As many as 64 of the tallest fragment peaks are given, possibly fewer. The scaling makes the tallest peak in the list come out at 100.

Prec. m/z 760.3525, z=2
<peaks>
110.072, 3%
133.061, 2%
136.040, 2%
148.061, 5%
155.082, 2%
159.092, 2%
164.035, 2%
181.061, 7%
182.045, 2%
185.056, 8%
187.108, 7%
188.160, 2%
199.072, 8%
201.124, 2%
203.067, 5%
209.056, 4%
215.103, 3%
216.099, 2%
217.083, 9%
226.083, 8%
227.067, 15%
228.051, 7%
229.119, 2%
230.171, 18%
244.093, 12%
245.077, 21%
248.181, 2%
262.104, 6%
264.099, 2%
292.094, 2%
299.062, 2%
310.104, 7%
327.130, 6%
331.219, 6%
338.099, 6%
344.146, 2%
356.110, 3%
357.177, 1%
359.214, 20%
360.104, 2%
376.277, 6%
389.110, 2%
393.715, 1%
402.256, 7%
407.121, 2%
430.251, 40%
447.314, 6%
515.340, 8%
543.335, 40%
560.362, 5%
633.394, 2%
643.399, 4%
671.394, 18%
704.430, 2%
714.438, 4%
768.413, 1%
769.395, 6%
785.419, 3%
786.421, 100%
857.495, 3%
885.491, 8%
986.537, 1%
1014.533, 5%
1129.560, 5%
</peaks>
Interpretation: (+229.16)-EALQDVEDENQ(+0.98) - 0.95
Mods: a TMT 6/10/11-plex tag on the N-terminus and deamidation on Q11
Elemental formula: C59[13C]4H99N14[15N]O28
Calculated mass: 1518.6889 Da
Intensity explained: 69%
Backbone bonds with an ion: 10 of 10
Measured neutral mass: 1518.690 Da
Stretches of unproven order: none
Peak annotations:
148.061: y1+
187.108: int. DV-CO
201.124: int. VE-CO
215.103: int. DV
229.119: int. VE
230.171: whole tag
244.093: y2-H2O+
245.077: y2-NH3+
262.104: y2+
331.219: a1+
344.146: int. DVE
357.177: int. LQD
359.214: b1+
402.256: a2+
430.251: b2+
515.340: a3+
543.335: b3+
643.399: a4+
671.394: b4+
768.413: b5-H2O+
769.395: b5-NH3+
786.421: b5+
857.495: a6+
885.491: b6+
986.537: a7+
1014.533: b7+
1129.560: b8+

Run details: The specimen is from Mus musculus. Islet proteins digested, TMT labeled, sequential TiO2 enrichment of phosphopeptides and formerly sialylated N-linked glycopeptides; LC-MS/MS on Orbitrap Fusion Lumos and Q Exactive HF. Conditions of this sample: strain: C57BL/6J; material: pancreatic islets.